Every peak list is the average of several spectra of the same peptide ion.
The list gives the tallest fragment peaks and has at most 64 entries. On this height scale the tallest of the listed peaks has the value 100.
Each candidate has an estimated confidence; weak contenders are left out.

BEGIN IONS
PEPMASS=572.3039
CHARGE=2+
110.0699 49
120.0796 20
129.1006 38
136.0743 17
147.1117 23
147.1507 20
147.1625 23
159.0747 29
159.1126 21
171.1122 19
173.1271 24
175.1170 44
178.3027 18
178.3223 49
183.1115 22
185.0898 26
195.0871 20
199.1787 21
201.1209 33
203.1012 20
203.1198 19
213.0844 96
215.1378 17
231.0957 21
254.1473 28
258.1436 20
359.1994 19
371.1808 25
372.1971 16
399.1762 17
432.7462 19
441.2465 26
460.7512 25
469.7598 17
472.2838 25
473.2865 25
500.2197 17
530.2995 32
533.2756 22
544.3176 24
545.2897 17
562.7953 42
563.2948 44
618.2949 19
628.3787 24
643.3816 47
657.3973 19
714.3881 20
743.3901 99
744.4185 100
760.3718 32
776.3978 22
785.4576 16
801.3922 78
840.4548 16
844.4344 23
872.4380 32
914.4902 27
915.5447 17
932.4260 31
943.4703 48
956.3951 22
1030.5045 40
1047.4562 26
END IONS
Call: LSAEN[+0.9840]GVLSPR, 99%
Calculated mass: 1142.5932 Da
Share of listed intensity explained: 27%
Source protein: Sensor histidine kinase RcsC (rcsC, P0DMC5)
Position in protein: 81-91
Protein's organism: Escherichia coli
Peak assignments:
m/z 173.1271: a2
m/z 175.1170: y1
m/z 183.1115: b2-18
m/z 201.1209: b2
m/z 254.1473: b3-18
m/z 359.1994: y3
m/z 372.1971: y7(2+)
m/z 472.2838: y4
m/z 563.2948: precursor-18(2+)
m/z 628.3787: y6
m/z 743.3901: y7
m/z 844.4344: a9
m/z 872.4380: b9
m/z 943.4703: y9
m/z 1030.5045: y10

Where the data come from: The sample was obtained from Escherichia coli. Fragmentation = HCD.